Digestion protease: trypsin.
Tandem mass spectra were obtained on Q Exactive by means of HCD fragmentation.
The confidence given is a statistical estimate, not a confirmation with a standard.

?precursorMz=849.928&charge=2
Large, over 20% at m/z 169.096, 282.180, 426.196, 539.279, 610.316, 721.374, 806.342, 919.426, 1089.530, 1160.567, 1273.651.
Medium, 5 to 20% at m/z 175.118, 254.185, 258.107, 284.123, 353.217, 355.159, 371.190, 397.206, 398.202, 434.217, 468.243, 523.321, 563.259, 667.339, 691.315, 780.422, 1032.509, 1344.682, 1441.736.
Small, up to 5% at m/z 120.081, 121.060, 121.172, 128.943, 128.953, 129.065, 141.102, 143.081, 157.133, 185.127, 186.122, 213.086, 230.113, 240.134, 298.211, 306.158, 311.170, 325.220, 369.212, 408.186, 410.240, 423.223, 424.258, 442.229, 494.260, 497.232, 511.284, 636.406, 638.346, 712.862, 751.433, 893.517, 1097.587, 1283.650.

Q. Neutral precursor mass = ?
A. 1697.841 Da, obtained as 2 × (m/z − 1.00728).

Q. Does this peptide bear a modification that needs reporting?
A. No, nothing to report.

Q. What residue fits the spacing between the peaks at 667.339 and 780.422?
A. It works out to 113.083, which fits leucine or isoleucine (L/I) (residue mass 113.084).

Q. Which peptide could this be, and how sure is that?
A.
  AADPAIAGLIDQEQMR: confident

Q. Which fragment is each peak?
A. 1160.567 = y10; 1089.530 = y9; 539.279 = b6; 919.426 = y7; 806.342 = y6; 426.196 = b5; 721.374 = y13++; 610.316 = b7; 169.096 = PA internal; 282.180 = PAI internal; 1273.651 = y11; 691.315 = y5; 284.123 = ADP internal; 353.217 = PAIA internal; 1032.509 = y8; 258.107 = b3; 780.422 = b9; 355.159 = b4; 667.339 = b8; 1441.736 = y13; 175.118 = y1; 397.206 = DPAI internal; 1344.682 = y12; 523.321 = PAIAGL internal; 434.217 = y3; 398.202 = a5; 563.259 = y4; 141.102 = PA-CO internal; 511.284 = a6; 185.127 = AI internal; 306.158 = y2; 143.081 = b2; 712.862 = y13-NH3++; 213.086 = DP internal; 129.065 = AG internal; 410.240 = PAIAG internal; 408.186 = b5-H2O; 230.113 = a3; 157.133 = AI-CO internal

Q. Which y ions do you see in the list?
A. y1, y2, y3, y4, y5, y6, y7, y8, y9, y10, y11, y12 and y13.

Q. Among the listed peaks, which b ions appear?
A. b2, b3, b4, b5, b6, b7, b8 and b9.

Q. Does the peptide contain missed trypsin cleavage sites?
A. No, none.